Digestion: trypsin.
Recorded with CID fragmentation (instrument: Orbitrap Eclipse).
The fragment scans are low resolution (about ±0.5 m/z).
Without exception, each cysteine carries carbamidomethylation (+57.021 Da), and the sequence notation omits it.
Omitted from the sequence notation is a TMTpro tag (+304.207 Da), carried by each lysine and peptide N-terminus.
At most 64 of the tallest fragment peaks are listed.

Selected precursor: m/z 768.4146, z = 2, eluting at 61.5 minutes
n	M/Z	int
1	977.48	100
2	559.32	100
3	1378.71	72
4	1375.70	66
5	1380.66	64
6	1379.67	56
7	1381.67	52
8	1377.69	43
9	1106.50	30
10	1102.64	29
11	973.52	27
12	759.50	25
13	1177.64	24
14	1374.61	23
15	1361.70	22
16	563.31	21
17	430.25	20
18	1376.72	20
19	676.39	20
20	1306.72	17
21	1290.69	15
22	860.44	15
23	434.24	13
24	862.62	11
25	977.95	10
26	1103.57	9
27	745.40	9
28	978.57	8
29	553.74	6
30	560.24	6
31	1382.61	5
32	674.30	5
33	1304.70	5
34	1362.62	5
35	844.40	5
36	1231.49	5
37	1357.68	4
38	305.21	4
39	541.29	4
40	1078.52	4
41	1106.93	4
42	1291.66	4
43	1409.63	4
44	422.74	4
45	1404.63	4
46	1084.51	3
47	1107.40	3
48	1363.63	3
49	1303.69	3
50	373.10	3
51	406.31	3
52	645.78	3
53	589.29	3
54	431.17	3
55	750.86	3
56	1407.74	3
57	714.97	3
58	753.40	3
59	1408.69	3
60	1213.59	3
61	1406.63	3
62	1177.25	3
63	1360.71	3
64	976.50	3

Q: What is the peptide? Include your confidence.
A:
1. EELSVDEAIAR (confident, 99%)

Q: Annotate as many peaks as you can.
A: a1 (406.31), y4 (430.25), y4+i (431.17), b1 (434.24), y5-H2O (541.29), y5 (559.32), y5+i (560.24), b2 (563.31), y6 (674.30), b3 (676.39), b4-H2O (745.40), prec-H2O^2 (759.50), b5-H2O (844.40), y8 (860.44), b5 (862.62), y9 (973.52), b6 (977.48), a7 (1078.52), y10-H2O (1084.51), y10 (1102.64), y10+i (1103.57), b7 (1106.50), b8 (1177.64), b9 (1290.69), b9+i (1291.66), b10 (1361.70), b10+i (1362.62)

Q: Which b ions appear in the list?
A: b1, b2, b3, b5, b6, b7, b8, b9 and b10.